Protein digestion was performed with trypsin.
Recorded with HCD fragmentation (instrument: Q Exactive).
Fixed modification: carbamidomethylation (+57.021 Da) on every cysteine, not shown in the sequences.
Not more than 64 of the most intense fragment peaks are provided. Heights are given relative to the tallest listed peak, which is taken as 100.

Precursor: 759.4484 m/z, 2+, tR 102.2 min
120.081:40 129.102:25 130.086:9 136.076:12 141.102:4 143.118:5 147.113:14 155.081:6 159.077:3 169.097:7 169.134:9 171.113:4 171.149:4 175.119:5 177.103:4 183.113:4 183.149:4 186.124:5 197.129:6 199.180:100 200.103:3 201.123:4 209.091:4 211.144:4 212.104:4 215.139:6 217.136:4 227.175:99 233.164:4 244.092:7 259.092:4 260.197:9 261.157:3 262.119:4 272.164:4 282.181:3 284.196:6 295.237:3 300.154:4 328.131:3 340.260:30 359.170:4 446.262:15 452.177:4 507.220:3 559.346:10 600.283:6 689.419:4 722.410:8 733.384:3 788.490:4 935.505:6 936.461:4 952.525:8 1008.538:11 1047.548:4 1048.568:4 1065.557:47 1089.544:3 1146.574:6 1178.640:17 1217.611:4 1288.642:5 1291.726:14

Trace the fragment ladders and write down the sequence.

Precursor m/z 759.4484 at 2+ works out to 1516.882 Da neutral mass.

y series, C-terminal residue first, counted from water plus a proton (19.018):
y1 147.113: +128.095 = K
y2 260.197: +113.084 = L/I
y(n) 446.262: +186.065 = tentatively W, or A + D, or E + G, order unknown
y(n) 559.346: +113.084 = L/I
y(n) 722.410: +163.064 = Y
y(n) 1008.538: +286.128 = a gap of unknown composition
y(n) 1065.557: +57.019 = G
y(n) 1178.640: +113.083 = L/I
y(n) 1291.726: +113.086 = L/I
Last y ion to whole peptide (MH+): 226.16 = tentatively L/I + L/I

b ladder as read from the N-terminus, with a proton (1.007) as the base:
b2 227.175: +226.168 = tentatively L/I + L/I
b3 340.260: +113.085 = L/I

Partial sequence: [226.168 Da]LLG[286.128 Da]YL[186.065 Da]LK. I and L are not distinguished.

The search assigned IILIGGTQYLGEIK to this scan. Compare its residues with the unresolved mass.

226.168: II, 226.168 by calculation
286.128: GTQ, 286.128 by calculation
186.065: GE, 186.064 by calculation
Its calculated mass is 1516.886 Da, and the precursor gives 1516.882.

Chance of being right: 0.99
Interpreted peaks:
mz,ion
199.180,a2
227.175,b2
1065.557,y10
340.260,b3
129.102,y1-H2O
1178.640,y11
446.262,y4
147.113,y1
1291.726,y12
136.076,imm Y
1008.538,y9
559.346,y5
130.086,y1-NH3
260.197,y2
722.410,y6
284.196,internal-LIG
143.118,internal-IG-CO
300.154,internal-LGE
171.113,internal-IG
1047.548,y10-H2O
159.077,internal-GT